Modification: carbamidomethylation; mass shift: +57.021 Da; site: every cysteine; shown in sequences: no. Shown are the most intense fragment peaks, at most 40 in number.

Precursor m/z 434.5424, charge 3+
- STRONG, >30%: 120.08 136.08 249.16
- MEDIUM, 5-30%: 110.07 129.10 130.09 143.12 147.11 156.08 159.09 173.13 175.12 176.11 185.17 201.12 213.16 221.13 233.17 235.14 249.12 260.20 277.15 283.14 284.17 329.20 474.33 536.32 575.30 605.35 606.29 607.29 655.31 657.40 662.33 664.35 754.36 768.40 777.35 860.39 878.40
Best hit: LYFTDSGSFHK (prob. 0.99)
Precursor mass error: -2.6 ppm
Cleavages seen: 7 of 10
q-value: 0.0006
Protein match: Ubiquitin specific peptidase 53 (USP53, E1BSS2)
Protein positions: 1057-1067
Species: Gallus gallus
Observed mass: 1300.605 Da
Stretches of unproven order: L1-Y2, G7-F9
Annotation: H immonium 110.07, F immonium 120.08, y1-H2O 129.10, y1-NH3 130.09, Y immonium 136.08, y1 147.11, int. FT-CO 221.13, int. FT 249.12, a2 249.16, b2 277.15, y2 284.17, y5 575.30, y6 662.33, y7 777.35, y8-H2O 860.39, y8 878.40

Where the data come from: Protein cleavage by trypsin. Fragment spectra were generated by HCD and measured on Q Exactive.